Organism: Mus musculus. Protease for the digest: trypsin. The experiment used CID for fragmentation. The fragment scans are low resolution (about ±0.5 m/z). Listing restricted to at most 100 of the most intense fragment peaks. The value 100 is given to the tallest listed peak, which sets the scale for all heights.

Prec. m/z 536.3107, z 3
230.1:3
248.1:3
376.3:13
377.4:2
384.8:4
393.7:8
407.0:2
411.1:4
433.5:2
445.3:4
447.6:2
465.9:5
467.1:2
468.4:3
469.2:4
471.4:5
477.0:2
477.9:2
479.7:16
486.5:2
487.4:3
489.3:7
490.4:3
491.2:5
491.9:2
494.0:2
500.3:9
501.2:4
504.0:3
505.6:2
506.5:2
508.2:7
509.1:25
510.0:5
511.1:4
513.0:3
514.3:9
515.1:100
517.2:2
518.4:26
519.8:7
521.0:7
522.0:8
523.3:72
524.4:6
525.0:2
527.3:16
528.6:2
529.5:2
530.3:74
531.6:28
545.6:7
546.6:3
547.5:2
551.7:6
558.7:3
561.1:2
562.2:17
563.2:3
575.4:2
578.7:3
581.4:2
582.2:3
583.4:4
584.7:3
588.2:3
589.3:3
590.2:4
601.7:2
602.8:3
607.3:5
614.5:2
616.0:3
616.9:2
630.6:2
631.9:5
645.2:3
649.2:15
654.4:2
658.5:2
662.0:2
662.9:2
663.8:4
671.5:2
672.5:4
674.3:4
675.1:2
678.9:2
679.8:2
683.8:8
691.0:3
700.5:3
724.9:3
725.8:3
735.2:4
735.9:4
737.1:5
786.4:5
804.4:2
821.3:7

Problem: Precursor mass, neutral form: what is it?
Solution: (m/z − 1.00728) × 3 = 1605.910 Da.

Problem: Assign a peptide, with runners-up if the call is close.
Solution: (tmt)-LAFLM(ox)HSWK(tmt)
Match confidence: probable

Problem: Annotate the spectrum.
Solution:
376.3: y1
377.4: y1+i
479.7: b6^2
514.3: b7-H2O^2
523.3: b7^2
530.3: p-H2O^3
561.1: b3
562.2: y2
563.2: y2+i
649.2: y3
674.3: b4
675.1: b4+i
786.4: y4
821.3: b5